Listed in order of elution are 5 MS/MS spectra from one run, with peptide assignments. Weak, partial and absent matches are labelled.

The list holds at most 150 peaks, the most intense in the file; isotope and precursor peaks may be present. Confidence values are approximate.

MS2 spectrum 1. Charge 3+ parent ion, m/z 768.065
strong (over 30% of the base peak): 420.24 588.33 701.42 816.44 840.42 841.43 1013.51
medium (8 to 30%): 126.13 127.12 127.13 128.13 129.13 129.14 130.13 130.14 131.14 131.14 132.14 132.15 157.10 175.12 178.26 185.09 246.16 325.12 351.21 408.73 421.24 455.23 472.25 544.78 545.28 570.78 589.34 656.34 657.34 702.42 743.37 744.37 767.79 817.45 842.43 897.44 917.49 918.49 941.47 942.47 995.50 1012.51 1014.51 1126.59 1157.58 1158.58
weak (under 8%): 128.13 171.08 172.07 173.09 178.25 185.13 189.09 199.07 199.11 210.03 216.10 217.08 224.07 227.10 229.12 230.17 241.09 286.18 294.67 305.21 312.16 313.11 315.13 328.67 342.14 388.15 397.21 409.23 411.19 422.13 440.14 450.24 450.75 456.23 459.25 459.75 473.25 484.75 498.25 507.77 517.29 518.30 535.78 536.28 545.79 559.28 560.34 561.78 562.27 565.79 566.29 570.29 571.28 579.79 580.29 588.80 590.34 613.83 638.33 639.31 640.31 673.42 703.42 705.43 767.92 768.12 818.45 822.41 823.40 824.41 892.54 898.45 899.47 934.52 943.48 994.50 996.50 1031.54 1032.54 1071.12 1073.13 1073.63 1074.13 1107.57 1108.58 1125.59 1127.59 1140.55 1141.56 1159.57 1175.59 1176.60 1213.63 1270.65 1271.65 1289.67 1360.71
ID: (+304.21)-DPALDTNGSLATPSPSPEAR selected as M+2 (confident, 99%)
Intensity explained: 80% | Cleavages seen: 17 of 19 | Neutral mass: 2301.173 Da (M+2 peak)
Explained peaks: 126.13 is tag reporter; 127.12 is tag reporter; 127.13 is tag reporter; 128.13 is tag reporter; 128.13 is tag reporter; 129.13 is tag reporter; 129.14 is tag reporter; 130.13 is tag reporter; 130.14 is tag reporter; 131.14 is tag reporter; 131.14 is tag reporter; 132.14 is tag reporter; 132.15 is tag reporter; 157.10 is int PS-CO; 172.07 is int NG; 173.09 is int AT; 175.12 is y1; 185.09 is int PS; 185.13 is int AL; 189.09 is int DT-CO; 199.07 is int DT-H2O; 199.11 is int TP; 216.10 is int TN; 217.08 is int DT; 227.10 is int PE; 229.12 is int LD; 246.16 is y2; 286.18 is int LAT; 305.21 is tag ion; 328.67 is y6++; 388.15 is int DTNG; 397.21 is int PALD; 411.19 is int PSPE; 420.24 is b1; 421.24 is b1 M+1; 455.23 is y4-NH3; 456.23 is y4-NH3 M+1; 472.25 is y4; 473.25 is y4 M+1; 498.25 is int PALDT; 517.29 is b2; 518.30 is b2 M+1; 559.28 is y5; 560.34 is a3; 588.33 is b3; 589.34 is b3 M+1; 590.34 is b3 M+2; 638.33 is y6-H2O; 639.31 is y6-NH3; 640.31 is y6-NH3 M+1; 656.34 is y6; 657.34 is y6 M+1; 673.42 is a4; 701.42 is b4; 702.42 is b4 M+1; 703.42 is b4 M+2; 743.37 is y7; 744.37 is y7 M+1; 816.44 is b5; 817.45 is b5 M+1; 818.45 is b5 M+2; 822.41 is y8-H2O; 823.40 is y8-NH3; 824.41 is y8-NH3 M+1; 840.42 is y8; 841.43 is y8 M+1; 842.43 is y8 M+2; 917.49 is b6; 918.49 is b6 M+1; 941.47 is y9; 942.47 is y9 M+1; 943.48 is y9 M+2; 994.50 is y10-H2O; 995.50 is y10-H2O M+1; 996.50 is y10-H2O M+2; 1012.51 is y10; 1013.51 is y10 M+1; 1014.51 is y10 M+2; 1031.54 is b7; 1032.54 is b7 M+1; 1107.57 is y11-H2O; 1108.58 is y11-H2O M+1; 1125.59 is y11; 1126.59 is y11 M+1; 1127.59 is y11 M+2; 1157.58 is b9-H2O; 1158.58 is b9-H2O M+1; 1175.59 is b9; 1176.60 is b9 M+1; 1270.65 is b10-H2O; 1271.65 is b10-H2O M+1

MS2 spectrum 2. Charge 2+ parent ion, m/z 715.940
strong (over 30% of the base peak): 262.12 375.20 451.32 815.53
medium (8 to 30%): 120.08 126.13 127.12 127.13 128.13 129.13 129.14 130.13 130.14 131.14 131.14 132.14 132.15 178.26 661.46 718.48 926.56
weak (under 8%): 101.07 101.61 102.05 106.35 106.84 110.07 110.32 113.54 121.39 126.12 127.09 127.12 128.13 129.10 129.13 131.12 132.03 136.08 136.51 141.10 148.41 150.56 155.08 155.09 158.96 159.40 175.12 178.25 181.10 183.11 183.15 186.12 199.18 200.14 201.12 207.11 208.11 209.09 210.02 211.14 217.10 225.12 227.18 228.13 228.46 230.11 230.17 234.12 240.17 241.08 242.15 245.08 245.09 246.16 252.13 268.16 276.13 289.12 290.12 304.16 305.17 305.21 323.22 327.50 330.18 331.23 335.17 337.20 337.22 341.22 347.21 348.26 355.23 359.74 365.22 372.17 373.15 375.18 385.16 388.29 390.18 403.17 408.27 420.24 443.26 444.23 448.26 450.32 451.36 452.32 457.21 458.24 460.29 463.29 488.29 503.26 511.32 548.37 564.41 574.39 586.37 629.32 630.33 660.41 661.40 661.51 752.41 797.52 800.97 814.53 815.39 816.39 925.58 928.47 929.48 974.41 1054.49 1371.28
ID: FNIIQPGPIK(+304.21) (confident, 99%)
Intensity explained: 77% | Cleavages seen: 8 of 9 | Neutral mass: 1429.865 Da
Explained peaks: 101.07 is Q immonium; 120.08 is F immonium; 126.12 is tag reporter; 126.13 is tag reporter; 127.09 is int PG-CO; 127.12 is tag reporter; 127.12 is tag reporter; 127.13 is tag reporter; 128.13 is tag reporter; 128.13 is tag reporter; 129.13 is tag reporter; 129.13 is tag reporter; 129.14 is tag reporter; 130.13 is tag reporter; 130.14 is tag reporter; 131.14 is tag reporter; 131.14 is tag reporter; 132.14 is tag reporter; 132.15 is tag reporter; 155.08 is int PG; 183.15 is int PI-CO; 199.18 is int II-CO; 200.14 is int NI-CO; 211.14 is int PI; 227.18 is int II; 228.13 is int NI; 234.12 is a2; 242.15 is int IQ; 245.09 is b2-NH3; 252.13 is int PGP; 262.12 is b2; 268.16 is int GPI; 305.21 is tag ion; 341.22 is int NII; 347.21 is a3; 355.23 is int IIQ; 365.22 is int PGPI; 375.20 is b3; 408.27 is y5++; 451.32 is y1; 452.32 is y1 M+1; 460.29 is a4; 488.29 is b4; 564.41 is y2; 661.46 is y3; 718.48 is y4; 752.41 is b7-H2O; 815.53 is y5; 926.56 is y6-NH3

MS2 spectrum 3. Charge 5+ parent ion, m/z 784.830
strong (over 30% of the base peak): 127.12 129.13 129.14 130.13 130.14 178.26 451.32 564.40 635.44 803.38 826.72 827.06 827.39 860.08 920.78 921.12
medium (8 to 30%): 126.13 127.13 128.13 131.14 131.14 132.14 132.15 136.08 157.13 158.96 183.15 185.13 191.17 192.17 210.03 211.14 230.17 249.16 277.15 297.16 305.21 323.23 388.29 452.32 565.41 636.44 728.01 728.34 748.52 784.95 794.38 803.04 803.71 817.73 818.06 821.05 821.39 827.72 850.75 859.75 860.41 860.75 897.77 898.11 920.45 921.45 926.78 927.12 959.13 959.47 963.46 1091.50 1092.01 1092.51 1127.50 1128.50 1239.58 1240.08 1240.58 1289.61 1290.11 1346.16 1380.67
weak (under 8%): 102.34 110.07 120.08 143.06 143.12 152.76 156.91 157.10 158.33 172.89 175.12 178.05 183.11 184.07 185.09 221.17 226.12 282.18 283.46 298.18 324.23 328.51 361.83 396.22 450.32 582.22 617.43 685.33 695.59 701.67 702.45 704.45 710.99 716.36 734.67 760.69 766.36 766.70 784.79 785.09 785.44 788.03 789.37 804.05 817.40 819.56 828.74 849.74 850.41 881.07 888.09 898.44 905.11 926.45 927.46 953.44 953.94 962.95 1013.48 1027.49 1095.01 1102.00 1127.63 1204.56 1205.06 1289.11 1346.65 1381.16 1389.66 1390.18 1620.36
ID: (+304.21)-LYAESYERDPSGHDQEPQ(+0.98)AVLSPLIAIALK(+304.21) (likely, 65%); or (+304.21)-LYAESYERDPSGHDQEPQAVLSPLIAIALK(+304.21) selected as M+1 (unlikely, 10%); or (+304.21)-LYAESYERDPSGHDQ(+0.98)EPQAVLSPLIAIALK(+304.21) (unlikely, 10%); or anything else (unlikely, 15%)
Neutral mass: 3919.114 Da
Explained peaks, assuming the first: 110.07 is H immonium; 126.13 is tag reporter; 127.12 is tag reporter; 127.13 is tag reporter; 128.13 is tag reporter; 129.13 is tag reporter; 129.14 is tag reporter; 130.13 is tag reporter; 130.14 is tag reporter; 131.14 is tag reporter; 131.14 is tag reporter; 132.14 is tag reporter; 132.15 is tag reporter; 136.08 is Y immonium; 157.10 is int PS-CO; 157.13 is int IA-CO; 183.15 is int PL-CO; 185.09 is int PS; 185.13 is int IA; 211.14 is int PL; 298.18 is int LSP; 305.21 is tag ion; 324.23 is int PLI; 451.32 is y1; 452.32 is y1 M+1; 564.40 is y2; 565.41 is y2 M+1; 617.43 is y3-H2O; 635.44 is y3; 636.44 is y3 M+1; 716.36 is b9++; 728.01 is b16+++; 728.34 is b16+++ M+1; 748.52 is y4; 803.38 is b18+++; 803.71 is b18+++ M+1; 804.05 is b18+++ M+2; 819.56 is y5; 827.06 is b19+++; 827.39 is b19+++ M+1; 827.72 is b19+++ M+2; 897.77 is b21+++; 898.11 is b21+++ M+1; 898.44 is b21+++ M+2; 926.78 is b22+++; 927.12 is b22+++ M+1; 927.46 is b22+++ M+2; 959.13 is b23+++; 959.47 is b23+++ M+1; 962.95 is b14++; 963.46 is b14++ M+1; 1091.50 is b16++; 1092.01 is b16++ M+1; 1092.51 is b16++ M+2; 1204.56 is b18++; 1205.06 is b18++ M+1; 1240.08 is b19++; 1240.58 is b19++ M+1; 1289.61 is b20++; 1290.11 is b20++ M+1; 1346.16 is b21++; 1346.65 is b21++ M+1; 1380.67 is b22-H2O++; 1381.16 is b22-H2O++ M+1; 1389.66 is b22++

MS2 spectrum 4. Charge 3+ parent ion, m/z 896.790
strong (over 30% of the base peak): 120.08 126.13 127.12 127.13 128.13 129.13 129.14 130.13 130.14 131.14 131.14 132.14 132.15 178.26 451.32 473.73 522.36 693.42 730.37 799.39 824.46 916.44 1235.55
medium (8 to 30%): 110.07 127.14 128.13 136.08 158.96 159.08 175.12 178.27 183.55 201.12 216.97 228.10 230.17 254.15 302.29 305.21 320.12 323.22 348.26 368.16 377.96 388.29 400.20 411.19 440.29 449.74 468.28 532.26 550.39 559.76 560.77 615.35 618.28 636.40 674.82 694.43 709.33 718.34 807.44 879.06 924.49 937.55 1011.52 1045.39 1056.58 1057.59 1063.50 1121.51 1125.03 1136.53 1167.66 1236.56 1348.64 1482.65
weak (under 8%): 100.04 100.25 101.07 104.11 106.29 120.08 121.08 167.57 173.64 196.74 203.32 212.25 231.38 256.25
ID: (+304.21)-YFDWFGDLSSASAIMGNAK(+304.21) (likely, 75%); or anything else (unlikely, 25%)
Neutral mass: 2687.348 Da
Explained peaks: 120.08 is F immonium; 121.08 is F immonium M+1; 126.13 is tag reporter; 127.12 is tag reporter; 127.13 is tag reporter; 127.14 is tag reporter; 128.13 is tag reporter; 128.13 is tag reporter; 129.13 is tag reporter; 129.14 is tag reporter; 130.13 is tag reporter; 130.14 is tag reporter; 131.14 is tag reporter; 131.14 is tag reporter; 132.14 is tag reporter; 132.15 is tag reporter; 136.08 is Y immonium; 159.08 is int SA; 201.12 is int LS; 305.21 is tag ion; 320.12 is int FGD; 440.29 is a1; 451.32 is y1; 468.28 is b1; 522.36 is y2; 615.35 is b2; 636.40 is y3; 693.42 is y4; 694.43 is y4 M+1; 730.37 is b3; 807.44 is y5-NH3; 824.46 is y5; 937.55 is y6; 1235.55 is b7; 1236.56 is b7 M+1; 1348.64 is b8

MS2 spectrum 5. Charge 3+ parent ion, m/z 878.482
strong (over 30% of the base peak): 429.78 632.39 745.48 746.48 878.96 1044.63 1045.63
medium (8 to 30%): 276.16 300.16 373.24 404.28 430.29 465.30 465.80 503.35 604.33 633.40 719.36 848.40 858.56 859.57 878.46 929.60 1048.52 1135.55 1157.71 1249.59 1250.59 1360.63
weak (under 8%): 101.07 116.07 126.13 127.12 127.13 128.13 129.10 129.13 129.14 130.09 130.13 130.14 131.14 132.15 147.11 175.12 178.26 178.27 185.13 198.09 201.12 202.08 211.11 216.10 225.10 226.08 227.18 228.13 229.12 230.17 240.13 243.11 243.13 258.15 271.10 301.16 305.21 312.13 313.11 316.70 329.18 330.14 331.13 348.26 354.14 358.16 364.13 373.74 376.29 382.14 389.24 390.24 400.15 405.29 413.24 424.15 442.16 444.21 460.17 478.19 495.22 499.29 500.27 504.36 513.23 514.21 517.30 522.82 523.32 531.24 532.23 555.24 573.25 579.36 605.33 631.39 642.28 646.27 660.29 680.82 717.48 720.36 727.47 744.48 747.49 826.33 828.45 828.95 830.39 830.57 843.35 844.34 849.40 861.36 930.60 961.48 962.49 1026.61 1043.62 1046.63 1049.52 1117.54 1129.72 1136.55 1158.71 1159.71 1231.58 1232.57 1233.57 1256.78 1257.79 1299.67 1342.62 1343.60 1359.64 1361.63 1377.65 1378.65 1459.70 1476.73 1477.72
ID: no confident match
Neutral mass: 2632.424 Da

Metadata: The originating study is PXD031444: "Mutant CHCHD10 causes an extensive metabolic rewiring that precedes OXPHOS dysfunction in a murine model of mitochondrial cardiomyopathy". Sample origin: Mus musculus. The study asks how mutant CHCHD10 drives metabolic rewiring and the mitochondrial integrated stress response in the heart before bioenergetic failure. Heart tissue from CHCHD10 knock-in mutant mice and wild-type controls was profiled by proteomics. Digestion enzyme: trypsin. For these measurements the instrument was Orbitrap Fusion Lumos and fragmentation was done by HCD.